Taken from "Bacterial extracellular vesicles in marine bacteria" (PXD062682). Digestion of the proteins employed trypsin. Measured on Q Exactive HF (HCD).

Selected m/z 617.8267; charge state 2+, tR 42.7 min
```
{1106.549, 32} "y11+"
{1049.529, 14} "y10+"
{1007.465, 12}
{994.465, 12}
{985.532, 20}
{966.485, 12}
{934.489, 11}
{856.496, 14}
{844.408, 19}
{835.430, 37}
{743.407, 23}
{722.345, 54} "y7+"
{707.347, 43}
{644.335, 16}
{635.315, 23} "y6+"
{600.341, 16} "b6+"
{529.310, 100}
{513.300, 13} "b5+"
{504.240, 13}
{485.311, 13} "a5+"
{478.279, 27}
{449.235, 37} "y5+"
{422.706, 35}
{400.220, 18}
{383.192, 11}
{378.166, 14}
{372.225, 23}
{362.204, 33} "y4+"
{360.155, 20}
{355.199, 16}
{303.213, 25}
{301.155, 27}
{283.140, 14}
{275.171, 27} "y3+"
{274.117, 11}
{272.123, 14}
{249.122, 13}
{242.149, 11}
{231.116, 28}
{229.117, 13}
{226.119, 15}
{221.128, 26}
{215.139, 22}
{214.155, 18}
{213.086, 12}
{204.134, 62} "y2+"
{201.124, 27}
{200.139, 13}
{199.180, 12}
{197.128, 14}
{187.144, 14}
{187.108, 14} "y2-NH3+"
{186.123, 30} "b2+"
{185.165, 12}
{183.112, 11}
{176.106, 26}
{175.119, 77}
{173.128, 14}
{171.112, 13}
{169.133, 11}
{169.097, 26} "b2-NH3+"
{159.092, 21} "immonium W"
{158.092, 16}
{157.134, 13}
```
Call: KGEVVSWSSAGK
Certainty: 0.99
Alternatives: none found
Calculated monoisotopic mass: 1233.6354 Da
Explained intensity: 29%
Measured neutral mass: 1233.639 Da
Residues the ladder does not order: E3-V5, G11-K12